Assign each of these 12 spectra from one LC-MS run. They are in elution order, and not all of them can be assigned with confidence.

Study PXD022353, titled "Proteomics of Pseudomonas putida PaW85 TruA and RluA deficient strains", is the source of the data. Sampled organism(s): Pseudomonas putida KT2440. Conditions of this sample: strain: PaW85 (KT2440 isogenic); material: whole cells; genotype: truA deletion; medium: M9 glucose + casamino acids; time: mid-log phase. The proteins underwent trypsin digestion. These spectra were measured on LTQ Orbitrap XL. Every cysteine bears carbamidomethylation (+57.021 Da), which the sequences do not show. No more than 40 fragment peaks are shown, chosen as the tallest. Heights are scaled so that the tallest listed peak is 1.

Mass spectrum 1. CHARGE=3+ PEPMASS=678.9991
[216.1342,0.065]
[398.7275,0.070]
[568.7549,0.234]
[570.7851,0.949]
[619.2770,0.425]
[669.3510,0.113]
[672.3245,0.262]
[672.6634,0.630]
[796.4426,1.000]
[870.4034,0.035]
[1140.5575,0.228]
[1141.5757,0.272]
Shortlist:
#1 KGPQTGEGDEHTPGGPGQKR with an M+2 precursor 0.60
Fragment annotation: y8 2+ (398.7275), b11 2+ (568.7549), b12 2+ (619.2770), parent-H2O 3+ (672.3245), parent-NH3 3+ (672.6634), y8 (796.4426), b9 (870.4034)

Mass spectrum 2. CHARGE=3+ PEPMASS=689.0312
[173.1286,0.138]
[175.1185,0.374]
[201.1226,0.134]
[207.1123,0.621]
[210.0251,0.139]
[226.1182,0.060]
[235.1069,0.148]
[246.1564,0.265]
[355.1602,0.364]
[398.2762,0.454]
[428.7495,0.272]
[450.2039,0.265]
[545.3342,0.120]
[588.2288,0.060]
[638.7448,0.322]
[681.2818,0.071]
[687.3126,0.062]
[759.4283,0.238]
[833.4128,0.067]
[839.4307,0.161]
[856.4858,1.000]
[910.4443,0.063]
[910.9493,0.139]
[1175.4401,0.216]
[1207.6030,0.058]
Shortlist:
#1 GKLVPQEPNDEPASELLAR with an M+2 precursor 0.90
Modifications: none
Species: Pseudomonas putida
Residues whose order the peaks leave open: G1-V4, P5-E11, A13-L17
Fragment annotation: y1 (175.1185), internal-PQ (226.1182), y2 (246.1564), internal-PQE (355.1602), b4 (398.2762), y8 2+ (428.7495), internal-PQEPND (681.2818), y7 (759.4283), y15 2+ (833.4128), y8 (856.4858), b11 (1207.6030)

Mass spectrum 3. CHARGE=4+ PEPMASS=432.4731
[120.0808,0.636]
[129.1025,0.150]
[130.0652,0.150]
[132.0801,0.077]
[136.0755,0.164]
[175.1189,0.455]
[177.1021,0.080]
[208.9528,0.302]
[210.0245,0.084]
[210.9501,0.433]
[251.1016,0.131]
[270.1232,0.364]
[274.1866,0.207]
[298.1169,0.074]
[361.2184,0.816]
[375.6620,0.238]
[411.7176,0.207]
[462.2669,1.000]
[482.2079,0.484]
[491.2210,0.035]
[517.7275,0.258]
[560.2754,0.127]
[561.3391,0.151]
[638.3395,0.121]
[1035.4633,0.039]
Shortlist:
#1 EWDYLHHAIVTSVR with an M+1 precursor 0.90
Modifications: none
Species: Pseudomonas putida
Residues whose order the peaks leave open: E1-H7, A8-I9
Fragment annotation: immonium Y (136.0755), y1 (175.1189), y2 (274.1866), b2-H2O (298.1169), y3 (361.2184), y4 (462.2669), b7-H2O 2+ (482.2079), b7 2+ (491.2210), b8-H2O 2+ (517.7275), y5 (561.3391)

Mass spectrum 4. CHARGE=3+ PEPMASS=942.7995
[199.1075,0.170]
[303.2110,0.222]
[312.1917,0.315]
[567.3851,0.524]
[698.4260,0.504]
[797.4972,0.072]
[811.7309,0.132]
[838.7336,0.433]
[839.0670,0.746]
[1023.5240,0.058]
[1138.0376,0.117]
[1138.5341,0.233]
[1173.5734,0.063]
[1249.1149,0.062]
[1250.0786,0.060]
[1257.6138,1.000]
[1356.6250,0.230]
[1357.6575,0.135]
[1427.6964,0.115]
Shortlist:
#1 TPLPAAANNGSIYQAGFEQNLYSDRK with an M+1 precursor 0.85
Modifications: none
Species: Pseudomonas putida
Residues whose order the peaks leave open: T1-P2, P4-A5, A7-Q14, A15-E18, Q19-D24, R25-K26
Fragment annotation: b2 (199.1075), y2 (303.2110), b3 (312.1917), y23 3+ (838.7336), y23 3+ M+1 (839.0670), y8 (1023.5240), y20 2+ (1138.0376), y20 2+ M+1 (1138.5341), y21 2+ (1173.5734), y23-NH3 2+ (1249.1149), y23 2+ (1257.6138), y12 (1427.6964)

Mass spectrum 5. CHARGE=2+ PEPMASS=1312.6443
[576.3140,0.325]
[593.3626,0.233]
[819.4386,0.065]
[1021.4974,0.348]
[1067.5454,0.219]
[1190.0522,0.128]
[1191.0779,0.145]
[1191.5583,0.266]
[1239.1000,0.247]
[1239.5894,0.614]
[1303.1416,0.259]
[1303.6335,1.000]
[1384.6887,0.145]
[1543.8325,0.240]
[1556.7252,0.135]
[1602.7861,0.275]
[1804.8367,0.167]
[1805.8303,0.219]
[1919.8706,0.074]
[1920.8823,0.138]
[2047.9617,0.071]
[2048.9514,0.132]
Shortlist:
#1 NKYGIKDSDAFTTDQNTMSFLVK with an M+1 precursor 0.90
Modifications: none
Species: Pseudomonas putida
Residues whose order the peaks leave open: N1-K2, Y3-I5, S8-D9, A10-F11, T12-D14, Q15-M18, S19-V22
Fragment annotation: b5 (576.3140), y5 (593.3626), b7 (819.4386), b9 (1021.4974), y9 (1067.5454), y21 2+ (1191.0779), b22 2+ (1239.1000), b11 (1239.5894), parent-H2O 2+ (1303.1416), parent-NH3 2+ (1303.6335), y12 (1384.6887), b14 (1556.7252), y14 (1602.7861), y16 (1804.8367), y16 M+1 (1805.8303), y17 (1919.8706), y17 M+1 (1920.8823), y18 (2047.9617), y18 M+1 (2048.9514)

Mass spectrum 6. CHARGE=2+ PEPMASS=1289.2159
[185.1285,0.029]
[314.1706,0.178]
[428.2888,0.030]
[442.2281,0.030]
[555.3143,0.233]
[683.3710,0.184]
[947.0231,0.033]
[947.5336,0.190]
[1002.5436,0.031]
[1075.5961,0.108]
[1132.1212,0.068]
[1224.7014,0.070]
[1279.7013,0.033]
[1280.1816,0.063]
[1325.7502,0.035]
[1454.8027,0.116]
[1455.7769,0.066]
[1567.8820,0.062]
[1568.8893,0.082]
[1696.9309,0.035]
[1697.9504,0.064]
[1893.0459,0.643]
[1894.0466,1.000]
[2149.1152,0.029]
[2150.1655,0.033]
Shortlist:
#1 ALELGAQPVEIETGPMELRLPAIK with an M+2 precursor 0.85
Modifications: none
Species: Pseudomonas putida
Residues whose order the peaks leave open: A1-L2, L4-A6, P8-V9, G14-L20, P21-K24
Fragment annotation: b2 (185.1285), b3 (314.1706), y4 (428.2888), b6 (555.3143), b7 (683.3710), y17 2+ (947.0231), y18-NH3 2+ (1002.5436), y11 (1224.7014), parent-NH3 2+ (1279.7013), y12 (1325.7502), y13 (1454.8027), y14 (1567.8820), y14 M+1 (1568.8893), y15 (1696.9309), y17 (1893.0459), y17 M+1 (1894.0466)

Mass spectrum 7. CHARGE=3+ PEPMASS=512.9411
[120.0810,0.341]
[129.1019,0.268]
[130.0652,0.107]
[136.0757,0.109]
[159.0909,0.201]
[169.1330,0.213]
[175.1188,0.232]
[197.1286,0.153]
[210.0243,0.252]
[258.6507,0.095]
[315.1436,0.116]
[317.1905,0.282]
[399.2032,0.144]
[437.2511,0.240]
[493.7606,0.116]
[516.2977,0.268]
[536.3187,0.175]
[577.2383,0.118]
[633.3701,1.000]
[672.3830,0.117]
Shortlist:
#1 WQFDINVPVVYR with an M+1 precursor 0.99
Modifications: none
Species: Pseudomonas putida
Residues whose order the peaks leave open: W1-Q2, F3-D4, I5-V7, V10-Y11
Fragment annotation: immonium F (120.0810), immonium Y (136.0757), immonium W (159.0909), internal-VP-CO (169.1330), y1 (175.1188), internal-VP (197.1286), b2 (315.1436), y5 2+ (317.1905), y3 (437.2511), y4 (536.3187), b4 (577.2383), y5 (633.3701)

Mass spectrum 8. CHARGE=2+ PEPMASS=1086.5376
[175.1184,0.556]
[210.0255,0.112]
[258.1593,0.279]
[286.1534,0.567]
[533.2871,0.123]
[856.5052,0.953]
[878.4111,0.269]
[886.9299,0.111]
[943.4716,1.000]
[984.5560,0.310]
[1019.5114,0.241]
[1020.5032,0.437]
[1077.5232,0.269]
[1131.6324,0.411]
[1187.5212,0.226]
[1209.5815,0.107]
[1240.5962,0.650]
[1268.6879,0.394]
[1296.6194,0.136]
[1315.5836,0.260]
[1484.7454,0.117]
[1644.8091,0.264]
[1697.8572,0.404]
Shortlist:
#1 WVIQCSEHFQPLLNLMR with an M+1 precursor 0.90
Modifications: only the fixed ones
Residues whose order the peaks leave open: W1-V2, C5-E7, P11-L13, N14-M16
Fragment annotation: y1 (175.1184), a2 (258.1593), b2 (286.1534), y4 (533.2871), y7 (856.5052), y14-NH3 2+ (878.4111), y14 2+ (886.9299), y15 2+ (943.4716), y8 (984.5560), parent-NH3 2+ (1077.5232), y9 (1131.6324), b9 (1187.5212), y10 (1268.6879), b10 (1315.5836), y13 (1644.8091)

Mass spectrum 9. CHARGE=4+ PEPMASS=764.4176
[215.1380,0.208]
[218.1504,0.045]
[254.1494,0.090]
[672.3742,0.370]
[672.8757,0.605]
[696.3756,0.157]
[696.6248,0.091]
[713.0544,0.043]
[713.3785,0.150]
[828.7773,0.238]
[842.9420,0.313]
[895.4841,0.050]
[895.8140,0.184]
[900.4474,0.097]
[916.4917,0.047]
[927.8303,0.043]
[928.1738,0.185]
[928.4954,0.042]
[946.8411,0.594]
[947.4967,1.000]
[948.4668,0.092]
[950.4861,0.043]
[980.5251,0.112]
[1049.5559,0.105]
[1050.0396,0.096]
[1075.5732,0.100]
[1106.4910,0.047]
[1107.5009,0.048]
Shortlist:
#1 LTGPSLSSLVAKVDPAADAALKADLEATEAK with an M+2 precursor 0.90
Modifications: none
Species: Pseudomonas putida
Residues whose order the peaks leave open: S5-L6, S7-V10, A11-V13, P15-L21, K22-E29, A30-K31
Fragment annotation: b2 (215.1380), y2 (218.1504), b3-H2O (254.1494), y25 3+ (828.7773), y17 2+ (842.9420), y27 3+ (895.4841), y27 3+ M+1 (895.8140), y18 2+ (900.4474), y28 3+ (927.8303), y29 3+ (946.8411), y30 3+ (980.5251), y21 2+ (1049.5559), y10 (1075.5732)

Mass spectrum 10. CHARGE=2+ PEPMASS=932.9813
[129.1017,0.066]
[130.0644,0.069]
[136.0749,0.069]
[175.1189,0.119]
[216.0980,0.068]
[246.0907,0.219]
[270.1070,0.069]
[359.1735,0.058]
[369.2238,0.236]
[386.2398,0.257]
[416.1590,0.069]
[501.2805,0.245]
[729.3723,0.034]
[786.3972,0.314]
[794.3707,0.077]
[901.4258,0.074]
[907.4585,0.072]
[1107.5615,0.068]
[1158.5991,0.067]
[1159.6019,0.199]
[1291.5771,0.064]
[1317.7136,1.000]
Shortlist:
#1 MNTSLPLSLIAAYAENR with an M+1 precursor 0.90
Modifications: none
Species: Pseudomonas putida
Residues whose order the peaks leave open: M1-N2, T3-L5, P6-L7, S8-L9, A11-N16
Fragment annotation: immonium Y (136.0749), y1 (175.1189), internal-NT (216.0980), b2 (246.0907), b4-H2O (416.1590), y7 (794.3707), y8 (907.4585), y10 (1107.5615), y12 (1317.7136)

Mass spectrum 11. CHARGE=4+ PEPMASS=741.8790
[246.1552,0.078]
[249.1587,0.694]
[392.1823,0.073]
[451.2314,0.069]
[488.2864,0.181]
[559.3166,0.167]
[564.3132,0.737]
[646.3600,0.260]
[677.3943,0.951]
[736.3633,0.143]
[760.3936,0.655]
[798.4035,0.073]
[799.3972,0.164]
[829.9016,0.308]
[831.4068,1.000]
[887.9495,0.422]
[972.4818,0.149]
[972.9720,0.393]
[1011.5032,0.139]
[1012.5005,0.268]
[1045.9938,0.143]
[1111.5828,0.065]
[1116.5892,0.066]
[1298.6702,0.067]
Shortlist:
#1 HVDVLIPVYN[Deamidated]GLHETLECINSALEAR with an M+1 precursor 0.90
Modifications: deamidation on N10
Species: Pseudomonas putida
Residues whose order the peaks leave open: H1-V4, P7-C18, L23-E24, A25-R26
Fragment annotation: y2 (246.1552), b4 (451.2314), y4 (488.2864), y5 (559.3166), b5 (564.3132), y6 (646.3600), b6 (677.3943), y7 (760.3936), b18 2+ (1045.9938)

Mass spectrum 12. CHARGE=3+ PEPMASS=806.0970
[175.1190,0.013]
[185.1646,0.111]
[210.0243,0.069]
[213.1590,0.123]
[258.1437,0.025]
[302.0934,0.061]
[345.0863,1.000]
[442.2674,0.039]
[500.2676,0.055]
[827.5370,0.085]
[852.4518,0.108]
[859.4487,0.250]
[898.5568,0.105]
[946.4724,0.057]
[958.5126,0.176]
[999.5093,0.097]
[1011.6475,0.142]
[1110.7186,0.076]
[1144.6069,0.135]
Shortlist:
#1 TGVAIIAGEVTTSAWVDLEDLVR with an M+1 precursor 0.65
#2 TGVAIIAGEVTTSAWVDLEDIVR with an M+1 precursor 0.25
The I/L forms fit the peaks equally well.
Fragment annotation, assuming the first: y1 (175.1190), b3 (258.1437), b5 (442.2674), y7 (859.4487), y8 (958.5126), y9 (1144.6069)